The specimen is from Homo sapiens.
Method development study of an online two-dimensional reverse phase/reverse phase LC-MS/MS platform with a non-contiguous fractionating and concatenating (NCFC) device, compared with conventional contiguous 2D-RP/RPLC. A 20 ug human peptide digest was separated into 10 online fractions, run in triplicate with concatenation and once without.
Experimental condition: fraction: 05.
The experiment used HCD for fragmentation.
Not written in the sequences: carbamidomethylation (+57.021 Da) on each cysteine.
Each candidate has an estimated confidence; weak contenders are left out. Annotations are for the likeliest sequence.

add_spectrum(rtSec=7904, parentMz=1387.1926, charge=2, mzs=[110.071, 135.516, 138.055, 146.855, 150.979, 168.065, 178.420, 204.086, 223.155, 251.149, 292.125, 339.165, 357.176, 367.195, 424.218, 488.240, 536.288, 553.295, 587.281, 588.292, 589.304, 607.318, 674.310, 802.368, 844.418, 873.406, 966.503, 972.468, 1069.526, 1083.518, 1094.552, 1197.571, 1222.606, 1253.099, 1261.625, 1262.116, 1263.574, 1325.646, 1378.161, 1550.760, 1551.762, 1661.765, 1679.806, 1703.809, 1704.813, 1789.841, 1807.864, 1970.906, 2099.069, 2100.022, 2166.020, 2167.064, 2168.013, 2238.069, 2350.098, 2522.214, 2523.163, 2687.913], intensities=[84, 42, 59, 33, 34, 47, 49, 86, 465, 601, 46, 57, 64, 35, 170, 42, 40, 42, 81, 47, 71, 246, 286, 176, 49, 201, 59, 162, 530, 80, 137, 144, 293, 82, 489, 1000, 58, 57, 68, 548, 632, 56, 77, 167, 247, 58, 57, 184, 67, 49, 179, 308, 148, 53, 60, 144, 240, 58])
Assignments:
- imm H, 110.071
- a2, 223.155
- b2, 251.149
- internal-PTSA, 357.176
- y3, 367.195
- y4, 424.218
- b5, 536.288
- internal-PTSAPV, 553.295
- y5, 587.281
- b6-H2O, 589.304
- b6, 607.318
- y6, 674.310
- y7, 802.368
- y8, 873.406
- b9, 966.503
- y9, 972.468
- y10, 1069.526
- y19^2, 1083.518
- b10, 1094.552
- y11, 1197.571
- b11, 1222.606
- y23-NH3^2, 1253.099
- y23^2, 1261.625
- y23^2 M+1, 1262.116
- y12, 1325.646
- p-NH3^2, 1378.161
- y14, 1550.760
- y14 M+1, 1551.762
- y15-NH3, 1661.765
- b15, 1703.809
- b15 M+1, 1704.813
- y16-NH3, 1789.841
- b19, 2099.069
- y19, 2166.020
- y23, 2522.214
ID: HIPTSAPVYQQPQQQPVAQSYGGYK selected as M+1
Confidence: low, 55%
Competing matches: HIPTSAPVYQQPQ[Deamidated]QQPVAQSYGGYK (very low, 30%)
Organism: Homo sapiens